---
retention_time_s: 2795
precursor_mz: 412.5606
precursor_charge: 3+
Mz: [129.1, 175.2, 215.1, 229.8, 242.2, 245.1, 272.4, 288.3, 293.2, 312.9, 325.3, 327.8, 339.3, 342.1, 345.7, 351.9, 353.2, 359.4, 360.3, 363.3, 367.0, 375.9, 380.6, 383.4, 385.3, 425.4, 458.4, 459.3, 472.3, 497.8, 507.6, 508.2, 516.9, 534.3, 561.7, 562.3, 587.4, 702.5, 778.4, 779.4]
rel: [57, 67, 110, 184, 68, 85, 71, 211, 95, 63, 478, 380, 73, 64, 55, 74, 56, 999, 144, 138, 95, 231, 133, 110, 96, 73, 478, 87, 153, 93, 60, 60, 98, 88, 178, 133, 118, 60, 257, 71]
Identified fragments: 175.2 = y1 +R, 363.3 = y3 +ST, 325.3 = y6++ +KTG, 778.4 = y7 +E, 293.2 = y8+++ +V, 272.4 = b3 +TGL, 359.4 = b4 +S, 458.4 = b5 +V, 229.8 = b5++, 587.4 = b6 +E, 360.3 = b4 M+1, 459.3 = b5 M+1, 779.4 = y7 M+1
Interpretation: TGLSVEKTGSTR, probability 80%
Precursor neutral mass: 1234.660 Da

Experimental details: Sample origin: Arabidopsis thaliana. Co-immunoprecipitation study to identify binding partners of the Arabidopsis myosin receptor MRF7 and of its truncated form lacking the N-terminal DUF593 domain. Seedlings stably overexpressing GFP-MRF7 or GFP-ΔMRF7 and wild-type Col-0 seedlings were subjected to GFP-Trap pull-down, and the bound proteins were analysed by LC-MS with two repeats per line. Peptides were generated by digestion with trypsin. MS/MS on LTQ Orbitrap Velos, fragmentation by CID. Expect fragment mass errors of up to 0.5 m/z.